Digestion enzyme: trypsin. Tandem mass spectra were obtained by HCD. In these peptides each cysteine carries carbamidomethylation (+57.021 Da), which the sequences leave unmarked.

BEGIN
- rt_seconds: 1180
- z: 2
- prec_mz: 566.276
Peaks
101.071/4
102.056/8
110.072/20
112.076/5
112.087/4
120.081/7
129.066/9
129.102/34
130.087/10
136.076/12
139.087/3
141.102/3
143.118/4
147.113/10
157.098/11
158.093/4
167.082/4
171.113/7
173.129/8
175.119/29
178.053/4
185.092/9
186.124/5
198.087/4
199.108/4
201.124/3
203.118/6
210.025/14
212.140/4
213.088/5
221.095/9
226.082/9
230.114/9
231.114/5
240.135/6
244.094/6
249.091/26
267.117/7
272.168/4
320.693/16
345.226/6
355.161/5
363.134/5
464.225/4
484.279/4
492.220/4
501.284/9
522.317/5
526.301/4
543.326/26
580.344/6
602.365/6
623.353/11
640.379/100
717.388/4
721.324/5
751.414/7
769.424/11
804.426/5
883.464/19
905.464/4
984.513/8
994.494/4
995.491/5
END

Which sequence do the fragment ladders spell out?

The 2+ precursor at m/z 566.276 corresponds to a neutral mass of 1130.537 Da.

The y ladder begins at 19.018 (water plus a proton) and is read from the C-terminus:
y1 175.119: +156.101 = R
y3 345.226: +170.107 = a mass that would fit A + V, or G + L/I
y5 543.326: +198.100 = a mass that would fit P + T
y6 640.379: +97.053 = P
y7 769.424: +129.045 = E
y8 883.464: +114.040 = N
y9 984.513: +101.049 = T
From the last y ion to the intact peptide (MH+): 147.03 = M(+15.99)

b-ion ladder, read starting at the N-terminus, from a single proton (1.007):
b2 249.091: +248.084 = a mass that would fit M(+15.99) + T
b3 363.134: +114.043 = N

So far the sequence reads M(ox)TNEP[gap 198.100][gap 170.107]R, with masses in place of the unread parts.

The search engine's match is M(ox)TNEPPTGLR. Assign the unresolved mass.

PT weighs 198.100, for the gap of 198.100.
GL weighs 170.106, for the gap of 170.107.
The peptide's calculated mass is 1130.539 Da.

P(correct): 99%
Marked peaks:
- y1, 175.12
- y3, 345.23
- y5, 543.33
- y5²⁺, 272.17
- y6, 640.38
- y6²⁺, 320.69
- y7, 769.42
- y8, 883.46
- y9, 984.51
- b2, 249.09
- b3, 363.13
- y1-NH3, 158.09
- y5-NH3, 526.30
- y6-NH3, 623.35
- y7-H2O, 751.41
- b2-CH4SO, 185.09
- a2, 221.10
- internal-GL-CO, 143.12
- internal-GL, 171.11
- internal-PT, 199.11
- internal-NE-H2O, 226.08
- internal-NE, 244.09
- E immonium, 102.06
- R-NH3 immonium, 112.09